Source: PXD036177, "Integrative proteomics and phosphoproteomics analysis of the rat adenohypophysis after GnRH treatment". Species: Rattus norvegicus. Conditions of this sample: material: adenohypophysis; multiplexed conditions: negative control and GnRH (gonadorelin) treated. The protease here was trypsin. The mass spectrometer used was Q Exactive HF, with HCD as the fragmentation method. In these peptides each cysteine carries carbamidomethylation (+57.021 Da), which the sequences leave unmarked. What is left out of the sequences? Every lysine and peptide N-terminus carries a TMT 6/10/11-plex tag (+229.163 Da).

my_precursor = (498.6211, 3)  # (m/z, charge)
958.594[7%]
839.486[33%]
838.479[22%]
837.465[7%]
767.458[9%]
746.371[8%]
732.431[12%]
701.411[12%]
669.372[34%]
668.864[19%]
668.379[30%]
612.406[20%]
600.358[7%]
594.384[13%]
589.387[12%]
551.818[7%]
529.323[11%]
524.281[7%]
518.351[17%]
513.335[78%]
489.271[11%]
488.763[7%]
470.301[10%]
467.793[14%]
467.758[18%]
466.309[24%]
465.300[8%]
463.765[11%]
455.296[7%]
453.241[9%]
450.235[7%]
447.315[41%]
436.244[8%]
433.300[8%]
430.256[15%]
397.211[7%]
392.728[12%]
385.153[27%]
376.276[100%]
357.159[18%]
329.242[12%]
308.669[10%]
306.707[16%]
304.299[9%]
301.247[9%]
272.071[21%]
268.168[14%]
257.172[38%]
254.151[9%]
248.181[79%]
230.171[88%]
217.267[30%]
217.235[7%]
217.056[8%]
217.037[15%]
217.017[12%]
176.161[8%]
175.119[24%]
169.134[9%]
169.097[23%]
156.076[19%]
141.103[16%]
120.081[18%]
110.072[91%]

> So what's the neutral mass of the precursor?
1492.841 Da, calculated as (m/z − 1.00728) × 3.

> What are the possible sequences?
{"DRDFAAAAAK": 0.99}

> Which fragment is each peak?
y1 = 376.28, intact tag = 230.17, y2 = 447.32, Imm-F = 120.08, y3 = 518.35, y4 = 589.39, b3++ = 308.67, b6++ = 453.24, b4-NH3 = 746.37, b7++ = 488.76, b8++ = 524.28

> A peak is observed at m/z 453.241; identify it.
The ion at m/z 453.241 is b6++, corresponding to the first 6 residues (DRDFAA), charge 2+.